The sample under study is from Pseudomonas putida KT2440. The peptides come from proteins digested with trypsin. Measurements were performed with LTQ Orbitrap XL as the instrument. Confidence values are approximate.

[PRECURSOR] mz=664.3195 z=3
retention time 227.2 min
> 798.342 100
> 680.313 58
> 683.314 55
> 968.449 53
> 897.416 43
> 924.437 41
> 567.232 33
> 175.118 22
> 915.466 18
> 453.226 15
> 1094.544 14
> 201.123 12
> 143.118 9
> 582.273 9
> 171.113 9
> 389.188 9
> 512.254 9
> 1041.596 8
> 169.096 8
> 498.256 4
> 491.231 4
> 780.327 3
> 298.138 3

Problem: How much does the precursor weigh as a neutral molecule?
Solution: It comes to 1989.937 Da, via (m/z − 1.00728) × 3.

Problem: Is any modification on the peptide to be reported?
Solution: The answer is no.

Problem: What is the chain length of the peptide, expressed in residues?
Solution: 16 residues in total.

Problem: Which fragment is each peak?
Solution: y1 at 175.12; y3 at 453.23; y4 at 582.27; y5 at 683.31; y6 at 798.34; y7 at 897.42; y8 at 968.45; b4 at 567.23; b5 at 680.31; b6 2+ at 389.19; b7 at 924.44; b8 2+ at 512.25; b9 at 1094.54; y6-H2O at 780.33; internal VA-CO at 143.12; internal VA at 171.11

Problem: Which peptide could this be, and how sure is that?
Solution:
#1 DWHQLPFVAVDTEFMR	0.99